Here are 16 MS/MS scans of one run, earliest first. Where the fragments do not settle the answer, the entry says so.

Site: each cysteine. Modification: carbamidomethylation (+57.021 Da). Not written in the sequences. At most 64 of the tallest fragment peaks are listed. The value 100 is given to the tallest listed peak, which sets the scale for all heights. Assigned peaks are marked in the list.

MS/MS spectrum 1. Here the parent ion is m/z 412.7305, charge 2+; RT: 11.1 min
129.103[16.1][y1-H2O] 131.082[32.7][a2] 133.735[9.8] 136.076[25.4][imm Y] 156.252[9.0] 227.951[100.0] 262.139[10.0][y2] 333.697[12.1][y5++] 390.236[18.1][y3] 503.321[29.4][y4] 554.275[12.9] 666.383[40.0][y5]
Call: SAYLKDK
Conf.: 90%
Precursor mass error: +3.0 ppm | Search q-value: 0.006

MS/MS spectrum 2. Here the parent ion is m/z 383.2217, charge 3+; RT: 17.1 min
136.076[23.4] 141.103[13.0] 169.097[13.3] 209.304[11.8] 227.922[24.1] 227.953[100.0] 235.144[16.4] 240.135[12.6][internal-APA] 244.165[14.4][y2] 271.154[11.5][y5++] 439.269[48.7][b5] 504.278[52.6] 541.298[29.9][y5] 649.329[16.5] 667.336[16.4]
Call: KAPAAPAPEAPK
Conf.: 85%
Precursor mass error: +3.1 ppm | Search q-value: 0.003 | Protein match: Myosin-binding protein C, cardiac-type (GW7_11257, G5BPC6)

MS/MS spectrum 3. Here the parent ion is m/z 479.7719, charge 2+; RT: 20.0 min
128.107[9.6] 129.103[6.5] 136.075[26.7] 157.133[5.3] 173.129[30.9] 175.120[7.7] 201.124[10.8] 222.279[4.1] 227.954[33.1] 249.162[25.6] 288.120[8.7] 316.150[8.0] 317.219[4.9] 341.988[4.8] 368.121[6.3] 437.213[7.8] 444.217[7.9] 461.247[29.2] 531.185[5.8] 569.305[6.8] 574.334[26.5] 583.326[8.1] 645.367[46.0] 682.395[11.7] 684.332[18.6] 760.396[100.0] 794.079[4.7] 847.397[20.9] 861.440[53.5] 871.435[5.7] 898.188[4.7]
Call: unidentified
Some peaks fit a peptide that may have been co-isolated: VTDALNATR (2+), giving y1 at 175.120, b2 at 201.124, b3 at 316.150, y4 at 461.247, y5 at 574.334, y6 at 645.367, y7 at 760.396, y8 at 861.440

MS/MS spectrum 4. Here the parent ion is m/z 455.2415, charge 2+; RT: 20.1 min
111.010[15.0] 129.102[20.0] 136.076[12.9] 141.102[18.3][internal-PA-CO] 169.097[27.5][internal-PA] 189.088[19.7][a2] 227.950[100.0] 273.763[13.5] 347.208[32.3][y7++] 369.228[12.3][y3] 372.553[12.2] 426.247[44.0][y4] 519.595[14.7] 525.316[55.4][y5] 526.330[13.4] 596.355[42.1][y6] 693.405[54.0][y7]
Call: SEPAVGPPR
Conf.: 90%
Precursor mass error: -3.4 ppm | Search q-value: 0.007

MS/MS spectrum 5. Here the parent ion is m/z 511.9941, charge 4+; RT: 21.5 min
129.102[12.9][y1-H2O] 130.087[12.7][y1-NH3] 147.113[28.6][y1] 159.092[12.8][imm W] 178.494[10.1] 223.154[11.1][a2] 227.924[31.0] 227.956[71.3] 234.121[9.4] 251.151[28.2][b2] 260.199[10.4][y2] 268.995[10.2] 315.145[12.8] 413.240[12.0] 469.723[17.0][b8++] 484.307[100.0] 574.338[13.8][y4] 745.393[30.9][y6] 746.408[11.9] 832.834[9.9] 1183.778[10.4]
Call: LHNKSNEDQSM[Oxidation]GNWQIK
Conf.: 90%
Precursor mass error: +2.0 ppm | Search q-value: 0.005

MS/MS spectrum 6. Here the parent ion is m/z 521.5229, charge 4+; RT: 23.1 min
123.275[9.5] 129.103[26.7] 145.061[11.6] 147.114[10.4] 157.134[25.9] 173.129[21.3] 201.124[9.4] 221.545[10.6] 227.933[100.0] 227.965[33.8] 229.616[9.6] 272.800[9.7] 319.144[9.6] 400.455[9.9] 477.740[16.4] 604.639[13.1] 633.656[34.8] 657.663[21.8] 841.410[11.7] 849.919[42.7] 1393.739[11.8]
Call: unknown

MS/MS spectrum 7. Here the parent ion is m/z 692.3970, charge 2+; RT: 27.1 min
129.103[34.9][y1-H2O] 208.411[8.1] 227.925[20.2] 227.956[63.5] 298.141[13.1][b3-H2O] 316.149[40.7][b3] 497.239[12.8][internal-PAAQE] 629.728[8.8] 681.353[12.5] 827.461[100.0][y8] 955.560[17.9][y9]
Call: ISDIKPAAQEALK
Conf.: 90%
Precursor mass error: +1.8 ppm | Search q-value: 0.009 | Protein match: Isoleucine--tRNA ligase, mitochondrial (Iars2, A0AAX6RWD2)

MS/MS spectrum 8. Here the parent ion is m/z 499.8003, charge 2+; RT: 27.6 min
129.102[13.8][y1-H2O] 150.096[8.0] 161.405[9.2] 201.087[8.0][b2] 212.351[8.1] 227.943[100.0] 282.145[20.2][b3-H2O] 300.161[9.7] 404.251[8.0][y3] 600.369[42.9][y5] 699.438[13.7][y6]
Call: [Acetyl]-ASVVPVKEK
Conf.: 90%
Precursor mass error: +5.3 ppm | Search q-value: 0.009

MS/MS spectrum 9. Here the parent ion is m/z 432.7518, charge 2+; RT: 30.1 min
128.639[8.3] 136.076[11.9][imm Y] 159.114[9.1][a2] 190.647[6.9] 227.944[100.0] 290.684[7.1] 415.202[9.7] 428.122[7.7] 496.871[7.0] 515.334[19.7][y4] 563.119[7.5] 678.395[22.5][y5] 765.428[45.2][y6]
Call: VSYVQLR
Conf.: 90%
Precursor mass error: +2.9 ppm | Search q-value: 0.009

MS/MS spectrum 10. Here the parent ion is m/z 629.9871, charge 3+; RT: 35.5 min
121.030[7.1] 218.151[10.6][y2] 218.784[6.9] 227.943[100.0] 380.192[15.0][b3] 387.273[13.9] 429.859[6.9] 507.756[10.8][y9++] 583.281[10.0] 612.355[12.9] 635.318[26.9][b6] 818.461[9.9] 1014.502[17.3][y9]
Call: HELPSAPAAPQEDLVDAK
Conf.: 60%

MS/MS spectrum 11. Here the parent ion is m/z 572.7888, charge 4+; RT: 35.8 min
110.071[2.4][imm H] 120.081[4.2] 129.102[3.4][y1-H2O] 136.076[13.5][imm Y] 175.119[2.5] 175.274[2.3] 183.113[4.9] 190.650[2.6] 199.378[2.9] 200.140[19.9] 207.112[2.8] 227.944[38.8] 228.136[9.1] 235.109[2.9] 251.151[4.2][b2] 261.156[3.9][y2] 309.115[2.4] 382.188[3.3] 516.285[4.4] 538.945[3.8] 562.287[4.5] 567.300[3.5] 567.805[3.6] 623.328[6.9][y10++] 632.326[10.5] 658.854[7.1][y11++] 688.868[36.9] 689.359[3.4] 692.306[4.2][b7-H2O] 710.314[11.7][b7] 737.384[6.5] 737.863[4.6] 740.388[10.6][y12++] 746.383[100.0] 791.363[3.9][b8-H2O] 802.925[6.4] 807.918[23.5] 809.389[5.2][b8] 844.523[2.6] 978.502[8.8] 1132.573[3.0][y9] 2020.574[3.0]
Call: LHTEGDGVYALNSEKQWVNK
Conf.: 90%
Precursor mass error: +1.2 ppm | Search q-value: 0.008

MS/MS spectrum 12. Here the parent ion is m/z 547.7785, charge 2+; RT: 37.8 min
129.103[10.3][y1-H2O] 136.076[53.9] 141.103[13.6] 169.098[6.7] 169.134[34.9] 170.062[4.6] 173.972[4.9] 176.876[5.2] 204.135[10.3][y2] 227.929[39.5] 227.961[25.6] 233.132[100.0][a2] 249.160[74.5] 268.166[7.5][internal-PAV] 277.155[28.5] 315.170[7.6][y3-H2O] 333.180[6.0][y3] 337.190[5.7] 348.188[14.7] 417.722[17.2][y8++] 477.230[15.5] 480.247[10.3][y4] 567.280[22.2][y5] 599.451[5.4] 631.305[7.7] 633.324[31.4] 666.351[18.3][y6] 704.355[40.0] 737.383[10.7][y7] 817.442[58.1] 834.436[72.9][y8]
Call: M[Oxidation]LPAVSFEGK
Conf.: 90%
Precursor mass error: -4.9 ppm | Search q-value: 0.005

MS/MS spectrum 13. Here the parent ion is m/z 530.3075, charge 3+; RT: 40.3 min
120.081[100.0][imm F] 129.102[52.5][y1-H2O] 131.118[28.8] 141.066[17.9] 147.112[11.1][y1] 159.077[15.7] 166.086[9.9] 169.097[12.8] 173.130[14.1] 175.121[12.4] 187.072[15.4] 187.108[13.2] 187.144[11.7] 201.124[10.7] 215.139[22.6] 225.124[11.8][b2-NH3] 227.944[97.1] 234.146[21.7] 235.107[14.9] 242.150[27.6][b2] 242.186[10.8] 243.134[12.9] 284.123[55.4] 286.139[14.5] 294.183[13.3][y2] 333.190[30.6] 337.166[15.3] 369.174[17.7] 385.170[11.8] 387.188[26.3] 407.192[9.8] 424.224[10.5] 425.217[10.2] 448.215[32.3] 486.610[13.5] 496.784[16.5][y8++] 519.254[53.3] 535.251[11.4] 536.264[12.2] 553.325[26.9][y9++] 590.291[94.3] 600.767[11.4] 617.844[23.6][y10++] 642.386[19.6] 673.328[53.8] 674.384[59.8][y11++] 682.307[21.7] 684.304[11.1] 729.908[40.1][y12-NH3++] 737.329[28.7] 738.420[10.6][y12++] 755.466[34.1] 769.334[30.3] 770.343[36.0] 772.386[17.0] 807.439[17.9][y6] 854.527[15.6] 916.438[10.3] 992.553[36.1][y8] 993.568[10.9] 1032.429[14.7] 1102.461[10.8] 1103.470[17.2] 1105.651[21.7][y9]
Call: LQLELGKVREEFK
Conf.: 99%
Precursor mass error: +1.4 ppm | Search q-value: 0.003
Further peaks fit a co-eluting peptide: LKTIEGIVM[Oxidation]AADSAR (3+), giving y1 at 175.121, b2 at 242.186, y3 at 333.190, y4 at 448.215, y5 at 519.254, y6 at 590.291, b6 at 642.386, y7 at 737.329, b7 at 755.466

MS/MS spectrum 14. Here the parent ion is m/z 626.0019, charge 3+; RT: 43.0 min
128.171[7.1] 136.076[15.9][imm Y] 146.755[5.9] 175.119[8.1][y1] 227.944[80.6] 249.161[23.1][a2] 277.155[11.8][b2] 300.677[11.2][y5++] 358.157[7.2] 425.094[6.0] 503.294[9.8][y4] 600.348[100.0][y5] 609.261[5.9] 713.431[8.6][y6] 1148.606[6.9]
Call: IYIDETVNTNIPTNLR
Conf.: 90%
Precursor mass error: +5.4 ppm | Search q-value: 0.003 | Protein match: Fibrinogen beta chain (Fgb, G5BML3)

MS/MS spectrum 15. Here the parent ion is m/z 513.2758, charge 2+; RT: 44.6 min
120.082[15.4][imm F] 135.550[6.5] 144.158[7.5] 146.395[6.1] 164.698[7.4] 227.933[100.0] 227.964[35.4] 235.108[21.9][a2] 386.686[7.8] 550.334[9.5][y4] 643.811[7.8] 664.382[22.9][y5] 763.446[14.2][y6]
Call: DFVNYLVR
Conf.: 90%
Precursor mass error: +2.8 ppm | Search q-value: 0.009

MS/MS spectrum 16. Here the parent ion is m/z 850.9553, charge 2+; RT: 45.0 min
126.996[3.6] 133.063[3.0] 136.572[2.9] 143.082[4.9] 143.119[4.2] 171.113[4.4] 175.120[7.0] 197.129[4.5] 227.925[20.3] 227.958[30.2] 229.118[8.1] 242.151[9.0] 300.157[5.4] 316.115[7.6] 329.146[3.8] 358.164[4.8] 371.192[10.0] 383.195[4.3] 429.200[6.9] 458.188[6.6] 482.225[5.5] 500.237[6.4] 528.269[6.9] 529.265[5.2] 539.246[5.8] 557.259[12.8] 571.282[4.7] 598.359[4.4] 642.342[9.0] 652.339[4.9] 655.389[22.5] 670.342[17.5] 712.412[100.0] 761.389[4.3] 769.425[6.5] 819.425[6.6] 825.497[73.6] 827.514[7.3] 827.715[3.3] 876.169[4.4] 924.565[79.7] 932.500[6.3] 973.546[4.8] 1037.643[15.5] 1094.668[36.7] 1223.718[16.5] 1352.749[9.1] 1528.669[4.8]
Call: none found

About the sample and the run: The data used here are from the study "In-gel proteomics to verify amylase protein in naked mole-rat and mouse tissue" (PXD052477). Species in the dataset: Mus musculus and Heterocephalus glaber. Sample conditions: extract: in-gel tryptic digest. Protein cleavage by trypsin. Setup: Orbitrap Exploris 480, HCD.